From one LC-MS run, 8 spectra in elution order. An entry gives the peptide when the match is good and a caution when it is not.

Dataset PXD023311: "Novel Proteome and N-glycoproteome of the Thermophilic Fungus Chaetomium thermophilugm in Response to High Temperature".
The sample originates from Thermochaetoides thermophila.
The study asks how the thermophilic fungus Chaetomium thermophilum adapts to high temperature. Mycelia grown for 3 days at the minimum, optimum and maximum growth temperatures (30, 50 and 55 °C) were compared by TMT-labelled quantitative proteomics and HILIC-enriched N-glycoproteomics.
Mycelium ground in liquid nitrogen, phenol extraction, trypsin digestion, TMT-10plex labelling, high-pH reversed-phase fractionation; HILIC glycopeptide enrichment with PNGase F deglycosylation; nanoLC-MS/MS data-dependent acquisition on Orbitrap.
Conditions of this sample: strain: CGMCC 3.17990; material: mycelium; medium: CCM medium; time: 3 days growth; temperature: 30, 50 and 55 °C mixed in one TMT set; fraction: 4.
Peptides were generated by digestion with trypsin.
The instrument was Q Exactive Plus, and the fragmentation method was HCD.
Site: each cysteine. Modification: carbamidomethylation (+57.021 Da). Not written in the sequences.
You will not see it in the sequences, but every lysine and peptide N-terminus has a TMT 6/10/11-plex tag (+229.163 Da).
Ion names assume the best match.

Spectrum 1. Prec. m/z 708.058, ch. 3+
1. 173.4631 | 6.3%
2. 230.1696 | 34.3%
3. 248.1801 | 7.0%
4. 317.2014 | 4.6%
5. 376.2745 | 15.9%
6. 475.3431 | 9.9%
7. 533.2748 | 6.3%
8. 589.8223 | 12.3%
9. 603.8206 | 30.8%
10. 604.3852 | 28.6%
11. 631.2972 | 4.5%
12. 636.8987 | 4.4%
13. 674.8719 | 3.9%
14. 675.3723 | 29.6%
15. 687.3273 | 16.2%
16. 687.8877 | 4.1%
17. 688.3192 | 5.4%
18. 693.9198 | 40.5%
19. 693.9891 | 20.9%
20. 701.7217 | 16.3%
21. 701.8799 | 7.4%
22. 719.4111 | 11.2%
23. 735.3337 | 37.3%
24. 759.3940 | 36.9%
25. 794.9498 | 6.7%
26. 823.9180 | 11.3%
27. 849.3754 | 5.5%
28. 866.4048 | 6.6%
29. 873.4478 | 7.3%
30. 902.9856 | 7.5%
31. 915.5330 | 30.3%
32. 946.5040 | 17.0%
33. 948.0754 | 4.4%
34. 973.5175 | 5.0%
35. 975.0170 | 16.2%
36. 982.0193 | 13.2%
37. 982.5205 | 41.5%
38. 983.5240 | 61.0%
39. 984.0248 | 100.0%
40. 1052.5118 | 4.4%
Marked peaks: 376.2745 is y1+, 475.3431 is y2+, 604.3852 is y3+, 719.4111 is y4+, 915.5330 is y6+, 636.8987 is y7++, 693.9198 is y8++, 794.9498 is y10++, 902.9856 is y12++, 317.2014 is b1+, 533.2748 is b3+, 735.3337 is b5+, 849.3754 is b6+, 603.8206 is b7++, 701.8799 is b9++, 759.3940 is b10++, 823.9180 is b11++, 873.4478 is b12++, 701.7217 is precursor-H2O+++, 230.1696 is tag ion
Match: SSESDNKPVDEVK isolated at M+1
Match confidence: almost certain, 99%
Could also be: none in contention
Calculated monoisotopic mass: 2120.1570 Da
Bond coverage: 9 of 12
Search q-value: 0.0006
Protein match: Ran-specific GTPase-activating protein 1-like protein (CTHT_0026550, G0S6K6)
Species: Chaetomium thermophilum
Order taken from the database: S2-E3, S4-D5, P8-V9

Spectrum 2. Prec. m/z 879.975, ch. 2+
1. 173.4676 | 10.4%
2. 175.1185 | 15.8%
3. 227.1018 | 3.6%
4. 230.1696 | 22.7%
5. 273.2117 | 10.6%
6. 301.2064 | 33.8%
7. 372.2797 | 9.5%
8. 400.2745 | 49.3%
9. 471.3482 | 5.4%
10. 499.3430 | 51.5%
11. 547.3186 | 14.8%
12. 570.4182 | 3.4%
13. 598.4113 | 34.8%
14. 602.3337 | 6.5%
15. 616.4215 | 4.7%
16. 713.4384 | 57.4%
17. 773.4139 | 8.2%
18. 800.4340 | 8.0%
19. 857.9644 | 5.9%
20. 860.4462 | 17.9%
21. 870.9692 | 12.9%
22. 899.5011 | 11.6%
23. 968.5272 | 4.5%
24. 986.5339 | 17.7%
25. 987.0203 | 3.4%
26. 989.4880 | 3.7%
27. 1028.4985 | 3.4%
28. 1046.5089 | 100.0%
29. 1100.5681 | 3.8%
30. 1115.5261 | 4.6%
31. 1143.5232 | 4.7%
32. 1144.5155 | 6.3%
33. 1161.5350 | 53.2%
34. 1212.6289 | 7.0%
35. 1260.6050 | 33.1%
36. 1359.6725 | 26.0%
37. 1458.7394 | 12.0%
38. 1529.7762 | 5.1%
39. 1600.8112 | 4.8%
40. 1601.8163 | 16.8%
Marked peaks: 175.1185 is y1+, 547.3186 is y5+, 773.4139 is y7+, 860.4462 is y8+, 989.4880 is y9+, 1046.5089 is y10+, 1161.5350 is y11+, 1260.6050 is y12+, 1359.6725 is y13+, 1458.7394 is y14+, 301.2064 is b1+, 400.2745 is b2+, 499.3430 is b3+, 598.4113 is b4+, 713.4384 is b5+, 899.5011 is b7+, 986.5339 is b8+, 1212.6289 is b10+, 1028.4985 is y10-H2O+, 1143.5232 is y11-H2O+, 1144.5155 is y11-NH3+, 968.5272 is b8-H2O+, 273.2117 is a1+, 372.2797 is a2+, 471.3482 is a3+, 570.4182 is a4+, 870.9692 is precursor-H2O++, 227.1018 is int(PE), 230.1696 is tag ion
Match: AVVVN[+0.9840]GESPESATLR
Match confidence: almost certain, 99%
Could also be: none in contention
Calculated monoisotopic mass: 1757.9362 Da
Bond coverage: 10 of 14
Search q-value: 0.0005
Protein match: Uncharacterized protein (CTHT_0004720, G0RXY4)
Species: Chaetomium thermophilum
Order taken from the database: P9-E10, S11-L14

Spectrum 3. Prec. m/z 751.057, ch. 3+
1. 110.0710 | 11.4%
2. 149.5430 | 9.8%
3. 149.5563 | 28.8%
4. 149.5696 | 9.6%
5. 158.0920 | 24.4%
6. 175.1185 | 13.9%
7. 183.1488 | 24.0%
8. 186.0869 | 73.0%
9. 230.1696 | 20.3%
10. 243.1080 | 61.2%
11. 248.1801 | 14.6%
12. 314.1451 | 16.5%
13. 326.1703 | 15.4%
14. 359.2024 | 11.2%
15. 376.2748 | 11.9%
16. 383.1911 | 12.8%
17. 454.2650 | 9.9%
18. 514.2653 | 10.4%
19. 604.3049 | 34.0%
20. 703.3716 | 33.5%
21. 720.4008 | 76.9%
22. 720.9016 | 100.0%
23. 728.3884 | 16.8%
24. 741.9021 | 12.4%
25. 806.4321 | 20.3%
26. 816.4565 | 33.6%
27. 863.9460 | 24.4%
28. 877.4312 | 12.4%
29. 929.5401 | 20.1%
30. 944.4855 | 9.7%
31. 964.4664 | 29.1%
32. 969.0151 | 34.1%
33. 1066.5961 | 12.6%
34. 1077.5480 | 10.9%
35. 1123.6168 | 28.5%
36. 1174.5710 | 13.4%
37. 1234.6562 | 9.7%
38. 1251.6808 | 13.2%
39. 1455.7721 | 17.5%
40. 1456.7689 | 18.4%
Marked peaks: 175.1185 is y1+, 877.4312 is y9+, 964.4664 is y10+, 1077.5480 is y11+, 944.4855 is b7+, 1174.5710 is b9+, 158.0920 is y1-NH3+, 230.1696 is tag ion
Match: TVLDGNN[+0.9840]TELSSTELSGGAR
Match confidence: about even, 40%
Could also be: TVLDGN[+0.9840]NTELSSTELSGGAR [less likely, 30%]

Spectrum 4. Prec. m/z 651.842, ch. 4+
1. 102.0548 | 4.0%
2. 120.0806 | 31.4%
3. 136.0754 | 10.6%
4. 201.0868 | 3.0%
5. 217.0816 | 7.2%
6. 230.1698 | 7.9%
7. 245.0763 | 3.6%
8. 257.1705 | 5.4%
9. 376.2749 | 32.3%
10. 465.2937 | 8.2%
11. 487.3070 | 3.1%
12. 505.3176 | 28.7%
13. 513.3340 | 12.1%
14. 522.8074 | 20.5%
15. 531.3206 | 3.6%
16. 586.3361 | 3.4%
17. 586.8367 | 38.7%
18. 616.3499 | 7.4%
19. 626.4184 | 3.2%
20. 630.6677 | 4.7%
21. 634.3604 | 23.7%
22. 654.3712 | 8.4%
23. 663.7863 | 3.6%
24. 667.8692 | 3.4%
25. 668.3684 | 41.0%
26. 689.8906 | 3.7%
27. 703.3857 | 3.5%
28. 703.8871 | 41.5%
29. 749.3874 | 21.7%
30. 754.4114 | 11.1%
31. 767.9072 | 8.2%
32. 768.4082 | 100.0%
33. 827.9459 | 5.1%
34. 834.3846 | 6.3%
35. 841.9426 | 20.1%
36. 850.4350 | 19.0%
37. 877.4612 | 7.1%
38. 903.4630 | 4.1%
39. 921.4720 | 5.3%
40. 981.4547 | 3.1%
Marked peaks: 376.2749 is y1+, 505.3176 is y2+, 634.3604 is y3+, 749.3874 is y4+, 850.4350 is y5+, 921.4720 is y6+, 465.2937 is b4++, 522.8074 is b5++, 586.8367 is b6++, 668.3684 is b7++, 703.8871 is b8++, 768.4082 is b9++, 841.9426 is b10++, 877.4612 is b11++, 487.3070 is y2-H2O+, 616.3499 is y3-H2O+, 903.4630 is y6-H2O+, 201.0868 is int(AE), 217.0816 is int(TD), 245.0763 is int(DE), 102.0548 is immonium E, 120.0806 is immonium F, 136.0754 is immonium Y, 230.1698 is tag ion
Match: NKLDDQYAEFATDEEK isolated at M+1
Match confidence: almost certain, 98%
Could also be: none in contention
Calculated monoisotopic mass: 2602.3371 Da
Bond coverage: 12 of 15
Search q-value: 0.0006
Protein match: Uncharacterized protein (CTHT_0029880, G0S8H3)
Species: Chaetomium thermophilum
Order taken from the database: N1-D4

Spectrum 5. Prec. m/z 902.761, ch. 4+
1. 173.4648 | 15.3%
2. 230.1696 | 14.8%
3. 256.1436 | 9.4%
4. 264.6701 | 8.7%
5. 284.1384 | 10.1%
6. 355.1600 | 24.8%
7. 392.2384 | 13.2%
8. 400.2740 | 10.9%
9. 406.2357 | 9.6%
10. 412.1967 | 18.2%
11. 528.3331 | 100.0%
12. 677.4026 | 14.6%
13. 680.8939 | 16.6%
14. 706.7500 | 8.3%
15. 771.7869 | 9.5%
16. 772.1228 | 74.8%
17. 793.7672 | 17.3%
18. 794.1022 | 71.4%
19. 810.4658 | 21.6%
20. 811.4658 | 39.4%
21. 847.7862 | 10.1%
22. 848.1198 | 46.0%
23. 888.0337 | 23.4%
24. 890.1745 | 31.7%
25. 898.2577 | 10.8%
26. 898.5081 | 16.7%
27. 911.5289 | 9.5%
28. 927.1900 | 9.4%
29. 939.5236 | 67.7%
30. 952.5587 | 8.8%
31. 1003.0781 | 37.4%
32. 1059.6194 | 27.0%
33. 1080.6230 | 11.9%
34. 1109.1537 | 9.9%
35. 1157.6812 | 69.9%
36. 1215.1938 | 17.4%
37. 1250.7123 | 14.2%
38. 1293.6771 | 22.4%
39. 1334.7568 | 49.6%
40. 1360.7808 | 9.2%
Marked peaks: 677.4026 is y4+, 1360.7808 is y8+, 680.8939 is y8++, 888.0337 is y10++, 952.5587 is y11++, 1003.0781 is y12++, 1059.6194 is y13++, 706.7500 is y13+++, 1109.1537 is y14++, 1157.6812 is y15++, 772.1228 is y15+++, 1215.1938 is y16++, 810.4658 is y16+++, 1250.7123 is y17++, 1334.7568 is y19++, 890.1745 is y19+++, 400.2740 is b2+, 528.3331 is b3+, 811.4658 is b5+, 939.5236 is b6+, 1293.6771 is b10+, 911.5289 is a6+, 898.2577 is precursor-NH3++++, 256.1436 is int(PW-CO), 284.1384 is int(PW), 355.1600 is int(PAAD), 412.1967 is int(QPW), 230.1696 is tag ion, 898.5081 is precursor-NH3++++ isotope
Match: GLQPWQPAADPVITEGKPNKDTEAK isolated at M+1
Match confidence: almost certain, 99%
Could also be: none in contention
Calculated monoisotopic mass: 3606.0229 Da
Bond coverage: 14 of 24
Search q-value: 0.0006
Protein match: Uncharacterized protein (CTHT_0034160, G0S647)
Species: Chaetomium thermophilum
Order taken from the database: G1-L2, P4-W5, P7-A8, G16-K17, P18-D21, T22-K25

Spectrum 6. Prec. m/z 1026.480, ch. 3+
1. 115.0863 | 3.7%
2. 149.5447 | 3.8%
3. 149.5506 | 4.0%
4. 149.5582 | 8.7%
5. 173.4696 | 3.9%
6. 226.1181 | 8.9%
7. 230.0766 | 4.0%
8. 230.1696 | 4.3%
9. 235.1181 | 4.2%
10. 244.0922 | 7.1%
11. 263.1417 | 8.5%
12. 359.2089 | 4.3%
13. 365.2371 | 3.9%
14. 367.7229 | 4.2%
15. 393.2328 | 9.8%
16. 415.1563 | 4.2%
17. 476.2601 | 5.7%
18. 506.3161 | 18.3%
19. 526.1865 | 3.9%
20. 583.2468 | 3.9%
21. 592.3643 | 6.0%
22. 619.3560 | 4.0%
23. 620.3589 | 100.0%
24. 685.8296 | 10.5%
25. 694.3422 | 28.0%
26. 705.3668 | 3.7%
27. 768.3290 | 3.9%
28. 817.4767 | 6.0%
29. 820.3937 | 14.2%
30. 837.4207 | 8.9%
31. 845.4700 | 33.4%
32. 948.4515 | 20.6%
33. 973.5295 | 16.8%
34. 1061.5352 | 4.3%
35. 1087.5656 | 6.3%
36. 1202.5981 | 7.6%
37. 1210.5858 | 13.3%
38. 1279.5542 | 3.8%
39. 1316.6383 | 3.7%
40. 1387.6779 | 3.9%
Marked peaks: 263.1417 is y2+, 1210.5858 is y11+, 393.2328 is b1+, 506.3161 is b2+, 620.3589 is b3+, 845.4700 is b5+, 973.5295 is b6+, 1087.5656 is b7+, 1202.5981 is b8+, 1316.6383 is b9+, 1387.6779 is b10+, 365.2371 is a1+, 592.3643 is a3+, 817.4767 is a5+, 226.1181 is int(PQ), 230.0766 is int(ND), 235.1181 is int(PH), 244.0922 is int(QD), 415.1563 is int(NDNA), 476.2601 is int(PHAGL), 583.2468 is int(PQQND), 230.1696 is tag ion
Match: YLNPQQNDNAM[+15.9949]DTDPHAGLTQDQIM isolated at M+2
Match confidence: highly likely, 90%
Could also be: none in contention
Calculated monoisotopic mass: 3074.3913 Da
Bond coverage: 11 of 24
Protein match: RRM domain-containing protein (CTHT_0048550, G0SB16)
Species: Chaetomium thermophilum
Order taken from the database: P4-Q5, M11-D14, P15-Q23, I24-M25

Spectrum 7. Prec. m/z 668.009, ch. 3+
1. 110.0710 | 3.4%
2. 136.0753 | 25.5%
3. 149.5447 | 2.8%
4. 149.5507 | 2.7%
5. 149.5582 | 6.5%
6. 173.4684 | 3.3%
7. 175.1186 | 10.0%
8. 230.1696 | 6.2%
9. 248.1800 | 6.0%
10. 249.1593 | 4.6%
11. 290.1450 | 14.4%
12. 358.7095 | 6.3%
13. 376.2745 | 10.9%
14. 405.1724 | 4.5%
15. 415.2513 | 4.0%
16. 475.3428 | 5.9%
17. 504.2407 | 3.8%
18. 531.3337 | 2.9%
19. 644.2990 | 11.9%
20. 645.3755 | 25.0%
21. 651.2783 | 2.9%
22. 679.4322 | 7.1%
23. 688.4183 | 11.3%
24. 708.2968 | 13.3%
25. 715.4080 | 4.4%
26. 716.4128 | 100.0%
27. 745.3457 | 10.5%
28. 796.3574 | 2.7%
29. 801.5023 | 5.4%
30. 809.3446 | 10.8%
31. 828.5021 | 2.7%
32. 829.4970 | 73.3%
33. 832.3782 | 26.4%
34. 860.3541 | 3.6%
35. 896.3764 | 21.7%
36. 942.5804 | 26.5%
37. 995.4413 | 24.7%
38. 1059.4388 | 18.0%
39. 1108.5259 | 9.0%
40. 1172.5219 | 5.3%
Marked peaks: 175.1186 is y1+, 290.1450 is y2+, 405.1724 is y3+, 504.2407 is y4+, 651.2783 is y5+, 708.2968 is y6+, 809.3446 is y7+, 896.3764 is y8+, 1059.4388 is y9+, 1172.5219 is y10+, 531.3337 is b3+, 645.3755 is b5+, 716.4128 is b6+, 829.4970 is b7+, 942.5804 is b8+, 644.2990 is y6-CH4SO+, 745.3457 is y7-CH4SO+, 832.3782 is y8-CH4SO+, 995.4413 is y9-CH4SO+, 1108.5259 is y10-CH4SO+, 688.4183 is a6+, 801.5023 is a7+, 136.0753 is immonium Y, 230.1696 is tag ion
Match: STLGGAILYSTGM[+15.9949]VDDR isolated at M+1
Match confidence: almost certain, 99%
Could also be: none in contention
Calculated monoisotopic mass: 2000.0087 Da
Bond coverage: 13 of 16
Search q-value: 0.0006
Protein match: Elongation factor 1-alpha (CTHT_0042620, G0SAK6)
Species: Chaetomium thermophilum
Order taken from the database: S1-L3

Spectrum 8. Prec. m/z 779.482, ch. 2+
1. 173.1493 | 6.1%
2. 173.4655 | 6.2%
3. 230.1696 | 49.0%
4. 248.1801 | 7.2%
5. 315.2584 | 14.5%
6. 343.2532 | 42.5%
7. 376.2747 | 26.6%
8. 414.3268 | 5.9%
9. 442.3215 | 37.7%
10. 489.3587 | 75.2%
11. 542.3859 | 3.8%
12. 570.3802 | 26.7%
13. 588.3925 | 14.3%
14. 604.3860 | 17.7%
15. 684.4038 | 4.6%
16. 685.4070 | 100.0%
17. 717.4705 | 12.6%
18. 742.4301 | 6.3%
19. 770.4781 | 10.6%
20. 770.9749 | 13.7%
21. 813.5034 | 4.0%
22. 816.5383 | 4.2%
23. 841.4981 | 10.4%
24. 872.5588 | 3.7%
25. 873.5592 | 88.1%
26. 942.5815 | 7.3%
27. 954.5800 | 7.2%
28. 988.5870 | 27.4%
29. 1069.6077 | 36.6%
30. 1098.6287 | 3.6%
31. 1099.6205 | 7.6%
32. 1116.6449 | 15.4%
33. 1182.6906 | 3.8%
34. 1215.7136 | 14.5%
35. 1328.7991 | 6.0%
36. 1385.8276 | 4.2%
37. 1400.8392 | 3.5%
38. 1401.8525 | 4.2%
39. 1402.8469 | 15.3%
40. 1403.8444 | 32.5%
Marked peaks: 376.2747 is y1+, 489.3587 is y2+, 604.3860 is y3+, 717.4705 is y4+, 816.5383 is y5+, 873.5592 is y6+, 988.5870 is y7+, 1116.6449 is y8+, 1215.7136 is y9+, 343.2532 is b1+, 442.3215 is b2+, 570.3802 is b3+, 685.4070 is b4+, 742.4301 is b5+, 841.4981 is b6+, 954.5800 is b7+, 1069.6077 is b8+, 1182.6906 is b9+, 1098.6287 is y8-H2O+, 1099.6205 is y8-NH3+, 315.2584 is a1+, 414.3268 is a2+, 542.3859 is a3+, 813.5034 is a6+, 770.4781 is precursor-H2O++, 770.9749 is precursor-NH3++, 230.1696 is tag ion
Match: LVQN[+0.9840]GVIDLK
Match confidence: almost certain, 99%
Could also be: none in contention
Calculated monoisotopic mass: 1556.9543 Da
Bond coverage: 9 of 9
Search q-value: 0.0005
Protein match: L-arabinitol 4-dehydrogenase (CTHT_0058340, G0SCT3)
Species: Chaetomium thermophilum
Order taken from the database: none